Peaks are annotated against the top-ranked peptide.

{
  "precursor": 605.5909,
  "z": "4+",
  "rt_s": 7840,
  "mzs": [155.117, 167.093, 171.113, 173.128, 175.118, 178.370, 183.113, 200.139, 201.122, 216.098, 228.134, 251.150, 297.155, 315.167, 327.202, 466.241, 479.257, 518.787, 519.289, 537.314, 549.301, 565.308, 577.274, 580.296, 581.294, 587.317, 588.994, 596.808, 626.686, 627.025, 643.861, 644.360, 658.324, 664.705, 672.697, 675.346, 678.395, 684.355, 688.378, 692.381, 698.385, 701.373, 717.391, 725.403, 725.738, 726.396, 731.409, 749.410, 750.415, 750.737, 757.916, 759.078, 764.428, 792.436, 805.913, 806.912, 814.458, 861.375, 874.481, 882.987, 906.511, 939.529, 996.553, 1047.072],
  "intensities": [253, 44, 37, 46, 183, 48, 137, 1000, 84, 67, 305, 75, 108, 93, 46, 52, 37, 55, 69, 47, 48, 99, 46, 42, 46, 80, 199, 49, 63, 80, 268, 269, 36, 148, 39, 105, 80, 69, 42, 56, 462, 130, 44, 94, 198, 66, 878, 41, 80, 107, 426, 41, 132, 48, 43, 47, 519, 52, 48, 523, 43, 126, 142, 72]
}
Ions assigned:
- int. VT-CO, 173.128
- y1, 175.118
- int. VT-H2O, 183.113
- a2, 200.139
- int. VT, 201.122
- int. TN, 216.098
- b2, 228.134
- int. LH, 251.150
- int. VTN-H2O, 297.155
- int. VTN, 315.167
- b3, 327.202
- int. TNLH, 466.241
- int. HLLD, 479.257
- y8++, 518.787
- y8++ isotope, 519.289
- y9++, 587.317
- y14+++, 588.994
- y15+++, 626.686
- y15+++ isotope, 627.025
- y10++, 643.861
- y10++ isotope, 644.360
- y16+++, 664.705
- y5, 678.395
- b12++, 692.381
- y17+++, 698.385
- y11++, 701.373
- y18+++, 731.409
- b13++, 757.916
- y19+++, 764.428
- b7, 792.436
- y13++, 814.458
- y14-NH3++, 874.481
- y14++, 882.987
- y15++, 939.529
- y16++, 996.553
- y17++, 1047.072
Best candidate: [Carbamidomethyl]-AVVTNLHLLDLHMQVSLFRR
Certainty: fair, 80%
Not ruled out: none of these (speculative, 20%)

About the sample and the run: The sample originates from Arabidopsis thaliana. enzyme=trypsin.